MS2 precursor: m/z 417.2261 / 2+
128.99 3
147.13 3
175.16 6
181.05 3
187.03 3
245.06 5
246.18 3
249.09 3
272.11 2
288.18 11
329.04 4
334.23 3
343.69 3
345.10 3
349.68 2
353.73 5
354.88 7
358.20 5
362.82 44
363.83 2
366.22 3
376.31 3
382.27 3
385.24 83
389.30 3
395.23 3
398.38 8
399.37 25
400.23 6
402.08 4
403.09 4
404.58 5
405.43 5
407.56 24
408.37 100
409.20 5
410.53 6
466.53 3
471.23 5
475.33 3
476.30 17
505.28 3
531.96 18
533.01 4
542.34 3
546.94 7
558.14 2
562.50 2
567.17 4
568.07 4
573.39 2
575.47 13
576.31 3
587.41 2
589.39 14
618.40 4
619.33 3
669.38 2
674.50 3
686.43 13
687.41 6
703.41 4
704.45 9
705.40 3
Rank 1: M[Oxidation]PLLSEK
Reliability: almost certain, 99%
Mass error: +1.4 ppm
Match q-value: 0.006
Measured neutral mass: 832.438 Da
Stretches of unproven order: S5-E6
Identified fragments: 408.37 (precursor-H2O^2) | 476.30 (y4) | 589.39 (y5) | 686.43 (y6) | 471.23 (b4) | 245.06 (b2) | 358.20 (b3) | 147.13 (y1)

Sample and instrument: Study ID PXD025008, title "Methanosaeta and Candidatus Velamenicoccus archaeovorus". Differential ultracentrifugation (10 000 S and 100 S), protein extraction, SDS-PAGE with 10 slices per lane, in-gel trypsin digestion, C18 ZipTip cleanup, Easy-nLC II nano-HPLC with LTQ Orbitrap Velos MS/MS. Sample conditions: run type: fraction series; organism: Methanosaeta and Candidatus Velamenicoccus archaeovorus (enrichment culture); material: cells; medium: methanogenic medium with limonene as carbon source; fraction: gel slice 10. Protease used: trypsin. Instrument: LTQ Orbitrap Velos; fragmentation: CID. MS2 resolution: low (0.5 m/z tolerance).